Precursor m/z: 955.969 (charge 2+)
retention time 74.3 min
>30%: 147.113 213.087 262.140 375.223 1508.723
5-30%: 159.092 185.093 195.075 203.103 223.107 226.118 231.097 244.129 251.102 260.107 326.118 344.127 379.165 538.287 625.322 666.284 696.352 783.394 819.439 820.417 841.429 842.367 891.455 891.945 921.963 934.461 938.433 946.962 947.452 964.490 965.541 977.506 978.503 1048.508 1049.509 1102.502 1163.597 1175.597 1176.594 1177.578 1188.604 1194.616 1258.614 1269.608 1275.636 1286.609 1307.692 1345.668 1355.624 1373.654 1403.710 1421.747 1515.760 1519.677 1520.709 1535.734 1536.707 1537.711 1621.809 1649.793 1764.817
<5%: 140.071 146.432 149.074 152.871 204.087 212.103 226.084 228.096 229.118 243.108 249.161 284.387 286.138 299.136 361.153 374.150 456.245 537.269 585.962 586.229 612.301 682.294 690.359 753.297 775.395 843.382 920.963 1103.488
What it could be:
- ETMQNLNDRLASYLDK, probability 0.99
Monoisotopic mass: 1909.9204 Da
Explained intensity: 70%
Bonds covered: 14 of 15
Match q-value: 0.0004
Order taken from the database: N7-D8
Matched peaks:
- y1, 147.113
- a2, 203.103
- b2-H2O, 213.087
- int(SY-CO), 223.107
- int(LD), 229.118
- b2, 231.097
- int(QN), 243.108
- y2-H2O, 244.129
- int(SY), 251.102
- int(MQ), 260.107
- y2, 262.140
- b3-H2O, 344.127
- int(TMQ), 361.153
- int(MQN), 374.150
- y3, 375.223
- y4, 538.287
- b5-H2O, 586.229
- y5, 625.322
- y6, 696.352
- y13++, 775.395
- y15++, 891.455
- prec-H2O++, 946.962
- prec-NH3++, 947.452
- y8, 965.541
- b9, 1102.502
- y10-H2O, 1176.594
- y10-NH3, 1177.578
- y10, 1194.616
- a11, 1258.614
- b11, 1286.609
- y11, 1307.692
- b12-H2O, 1355.624
- b12, 1373.654
- y12-H2O, 1403.710
- y12, 1421.747
- a13, 1508.723
- b13-NH3, 1519.677
- b13, 1536.707
- b13 M+1, 1537.711
- a14, 1621.809
- b14, 1649.793
- b15, 1764.817

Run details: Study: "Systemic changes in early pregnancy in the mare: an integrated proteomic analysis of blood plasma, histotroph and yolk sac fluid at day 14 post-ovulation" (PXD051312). The sample originates from Equus caballus. Enzyme used for proteolysis: trypsin. The fragments were produced by HCD.